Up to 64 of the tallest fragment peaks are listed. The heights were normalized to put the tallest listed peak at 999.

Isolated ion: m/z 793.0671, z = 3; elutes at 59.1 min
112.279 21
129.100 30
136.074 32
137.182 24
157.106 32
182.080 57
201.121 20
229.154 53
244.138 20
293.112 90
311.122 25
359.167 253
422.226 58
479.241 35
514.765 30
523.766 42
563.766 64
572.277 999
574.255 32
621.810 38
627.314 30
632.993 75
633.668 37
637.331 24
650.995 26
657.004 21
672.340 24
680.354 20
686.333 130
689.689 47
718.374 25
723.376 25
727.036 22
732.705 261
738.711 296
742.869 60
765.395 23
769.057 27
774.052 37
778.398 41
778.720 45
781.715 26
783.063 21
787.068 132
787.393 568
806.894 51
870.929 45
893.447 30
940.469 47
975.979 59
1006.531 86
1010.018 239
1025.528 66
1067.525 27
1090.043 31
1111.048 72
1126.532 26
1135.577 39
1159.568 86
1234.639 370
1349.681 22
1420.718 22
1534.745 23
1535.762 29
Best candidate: RSDSQLRNADVELQQRAVEY - 99%
Elemental formula: C98H161N33O36
Theoretical neutral mass: 2376.1782 Da
Error: +0.5 ppm
Bonds covered: 15 of 19
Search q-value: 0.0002
Neutral mass: 2376.179 Da
Residues whose order the peaks leave open: S4-Q5, L6-R7, R16-V18
What each peak is: b_10^2+ 572.277, precursor-NH3^3+ 787.393, y_10 1234.639, b_3 359.167, y_17^2+ 1010.018, precursor-H2O^3+ 787.068, b_12^2+ 686.333, y_2-H2O 293.112, y_8 1006.531, y_19^2+ 1111.048, b_18-NH3^2+ 1025.528, b_10-NH3^2+ 563.766, b_13^2+ 742.869, b_17-NH3^2+ 975.979, b_7^2+ 422.226, y_1 182.080, b_14^2+ 806.894, b_8-NH3 940.469, b_15^2+ 870.929, y_9 1135.577, b_11^2+ 621.810, b_8^2+ 479.241, b_5 574.255, Imm-Y 136.074, b_19-NH3^2+ 1090.043, y_7 893.447, b_9^2+ 514.765, y_18^2+ 1067.525, b_10-NH3 1126.532, y_2 311.122, y_5 637.331, y_13 1534.745, y_6 765.395, y_11 1349.681, y_12 1420.718, b_2 244.138

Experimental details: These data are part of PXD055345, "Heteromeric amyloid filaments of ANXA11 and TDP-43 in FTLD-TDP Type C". The analysed material came from Homo sapiens. Experimental condition: material: prefrontal cortex, sarkosyl-insoluble filament extract; clinical group: FTLD-TDP type C; extract: sarkosyl-insoluble, chymotrypsin digest; fraction: 1. The protease here was chymotrypsin. Peptides were fragmented with HCD and the spectra were recorded on Q Exactive Plus.